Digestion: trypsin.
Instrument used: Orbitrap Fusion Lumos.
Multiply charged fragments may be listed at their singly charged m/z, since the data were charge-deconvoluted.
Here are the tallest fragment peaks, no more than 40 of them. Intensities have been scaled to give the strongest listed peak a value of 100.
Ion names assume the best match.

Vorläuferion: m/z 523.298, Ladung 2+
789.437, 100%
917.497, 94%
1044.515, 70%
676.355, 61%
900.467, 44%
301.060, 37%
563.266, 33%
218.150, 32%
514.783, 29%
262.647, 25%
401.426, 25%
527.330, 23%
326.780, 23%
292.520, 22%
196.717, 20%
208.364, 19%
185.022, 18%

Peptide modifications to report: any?
No.

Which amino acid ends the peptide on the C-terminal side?
That is lysine (K).

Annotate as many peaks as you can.
218.150 is y2, 514.783 is parent-NH3++, 563.266 is y5, 676.355 is y6, 789.437 is y7, 900.467 is y8-NH3, 917.497 is y8

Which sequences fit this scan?
1. KQLLSEEAK	confident, 99%

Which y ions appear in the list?
y2, y5, y6, y7 and y8.

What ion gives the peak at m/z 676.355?
The m/z 676.355 peak is y6, meaning the last 6 residues (LSEEAK), charge 1+.

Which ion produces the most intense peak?
m/z 789.437 is identified as y7, representing the last 7 residues (LLSEEAK), charge 1+.

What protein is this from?
Protein GCN20 (GCN20, P43535), residues 284 to 292.